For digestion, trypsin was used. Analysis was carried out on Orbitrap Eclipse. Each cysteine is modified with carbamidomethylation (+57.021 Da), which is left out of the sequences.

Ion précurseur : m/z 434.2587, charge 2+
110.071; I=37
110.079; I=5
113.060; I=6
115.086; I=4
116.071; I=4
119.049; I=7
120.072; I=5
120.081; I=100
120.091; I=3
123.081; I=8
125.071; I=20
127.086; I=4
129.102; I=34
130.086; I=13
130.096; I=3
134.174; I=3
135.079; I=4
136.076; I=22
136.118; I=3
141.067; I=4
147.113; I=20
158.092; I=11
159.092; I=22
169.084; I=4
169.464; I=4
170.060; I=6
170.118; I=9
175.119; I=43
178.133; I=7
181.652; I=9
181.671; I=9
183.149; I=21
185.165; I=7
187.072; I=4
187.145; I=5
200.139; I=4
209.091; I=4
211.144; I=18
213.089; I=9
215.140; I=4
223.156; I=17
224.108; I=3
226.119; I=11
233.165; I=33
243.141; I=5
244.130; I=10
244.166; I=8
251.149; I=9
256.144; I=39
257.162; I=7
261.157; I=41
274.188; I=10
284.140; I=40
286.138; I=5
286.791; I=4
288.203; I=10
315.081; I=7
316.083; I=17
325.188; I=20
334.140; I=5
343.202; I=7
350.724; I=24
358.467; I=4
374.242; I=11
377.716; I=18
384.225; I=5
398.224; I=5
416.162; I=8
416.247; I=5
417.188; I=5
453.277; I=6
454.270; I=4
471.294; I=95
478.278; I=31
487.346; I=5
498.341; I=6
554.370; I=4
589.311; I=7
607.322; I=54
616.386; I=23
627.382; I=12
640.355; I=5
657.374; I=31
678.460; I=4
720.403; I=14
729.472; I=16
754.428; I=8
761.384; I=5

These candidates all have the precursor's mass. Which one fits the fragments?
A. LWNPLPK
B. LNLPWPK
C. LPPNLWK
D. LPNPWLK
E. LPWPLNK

Best fit: E
Matched b and y ions per candidate: 4 for A, 4 for B, 5 for C, 6 for D and 8 for E.

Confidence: confident
Peak annotations: 129.102 is y1-18, 130.086 is y1-17, 147.113 is y1, 159.092 is imm W, 183.149 is a2, 211.144 is b2, 244.130 is y2-17, 261.157 is y2, 325.188 is internal-PLN, 374.242 is y3, 377.716 is y6^2+, 454.270 is y4-17, 471.294 is y4, 640.355 is y5-17, 657.374 is y5, 754.428 is y6